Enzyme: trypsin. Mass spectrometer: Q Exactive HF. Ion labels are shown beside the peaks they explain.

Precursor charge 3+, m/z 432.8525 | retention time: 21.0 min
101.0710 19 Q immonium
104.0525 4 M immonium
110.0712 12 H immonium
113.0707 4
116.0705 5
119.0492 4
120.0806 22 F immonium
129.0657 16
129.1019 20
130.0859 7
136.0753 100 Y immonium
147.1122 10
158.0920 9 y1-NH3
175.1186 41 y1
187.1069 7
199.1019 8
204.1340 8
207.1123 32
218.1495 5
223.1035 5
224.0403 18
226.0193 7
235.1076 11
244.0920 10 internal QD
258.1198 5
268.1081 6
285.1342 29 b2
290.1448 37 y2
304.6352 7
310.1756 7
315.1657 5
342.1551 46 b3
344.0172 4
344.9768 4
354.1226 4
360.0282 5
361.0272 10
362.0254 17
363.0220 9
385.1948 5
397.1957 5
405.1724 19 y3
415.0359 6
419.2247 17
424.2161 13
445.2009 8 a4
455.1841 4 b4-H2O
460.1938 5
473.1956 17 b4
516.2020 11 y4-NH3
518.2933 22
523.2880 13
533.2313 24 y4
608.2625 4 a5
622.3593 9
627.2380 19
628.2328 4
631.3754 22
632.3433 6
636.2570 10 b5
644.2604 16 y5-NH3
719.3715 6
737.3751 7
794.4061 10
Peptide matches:
- FHGMYQQDDR (99%)
PTMs: none
Formula: C55H77N17O18S
Monoisotopic mass: 1295.5353 Da
Precursor mass error: +0.3 ppm
Bond coverage: 8 of 9
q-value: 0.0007
Precursor neutral mass: 1295.536 Da
Order not shown by the fragments: F1-H2